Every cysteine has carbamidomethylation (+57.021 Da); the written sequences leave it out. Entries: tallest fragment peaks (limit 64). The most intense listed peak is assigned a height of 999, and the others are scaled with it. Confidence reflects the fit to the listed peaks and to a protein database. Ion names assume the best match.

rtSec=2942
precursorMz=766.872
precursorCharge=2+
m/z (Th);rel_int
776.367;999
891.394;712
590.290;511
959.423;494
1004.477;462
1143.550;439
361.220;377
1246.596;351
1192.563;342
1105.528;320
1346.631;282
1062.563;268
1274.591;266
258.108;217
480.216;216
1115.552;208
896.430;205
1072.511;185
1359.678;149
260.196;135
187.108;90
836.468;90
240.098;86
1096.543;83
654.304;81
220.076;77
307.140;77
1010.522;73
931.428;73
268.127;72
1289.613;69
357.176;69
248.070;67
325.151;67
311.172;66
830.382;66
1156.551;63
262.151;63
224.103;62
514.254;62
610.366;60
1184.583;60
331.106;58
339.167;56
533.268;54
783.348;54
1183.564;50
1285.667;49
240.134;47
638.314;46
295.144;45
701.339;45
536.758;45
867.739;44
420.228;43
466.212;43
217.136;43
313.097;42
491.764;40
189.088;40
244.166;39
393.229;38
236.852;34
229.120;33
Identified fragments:
- y2+ +SR, 262.15
- y3+ +V, 361.22
- y5+ +GD, 533.27
- y6+ +G, 590.29
- y7+ +W, 776.37
- y8+ +D, 891.39
- y9+ +L, 1004.48
- y10+ +T, 1105.53
- y11+ +S, 1192.56
- y12+ +P, 1289.61
- y13+ +G, 1346.63
- b2+ +SV, 187.11
- ST internal, 189.09
- LD internal, 229.12
- PSTLD internal, 514.25
Proposed peptide: SVGPSTLDWGGDVSR (prob. 99%)
Formula: C65H101N19O24 | Matched intensity: 46% | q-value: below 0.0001 | Protein's organism: Leishmania mexicana | Observed mass: 1531.729 Da | Residues the ladder does not order: S1-V2, G11-D12, S14-R15
Further peaks fit a co-eluting peptide: MRQGVEEELAMLK, 2+, precursor 767.39. Ions: y2+ 260.20, b6+ 701.34, b7+ 830.38, b8+ 959.42, b9+ 1072.51, b10+ 1143.55, b11+ 1274.59

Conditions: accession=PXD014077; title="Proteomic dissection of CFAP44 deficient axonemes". Source organism: Leishmania mexicana MHOM/GT/2001/U1103. The sample: strain: MHOM/GT/2001/U1103 Cas9 T7; material: flagellar skeletons (axonemes) of promastigotes; genotype: parental (Cas9 T7); extract: detergent- and salt-insoluble flagellar skeleton fraction. Proteolysis: trypsin. Tandem mass spectra were obtained on Q Exactive by means of HCD fragmentation.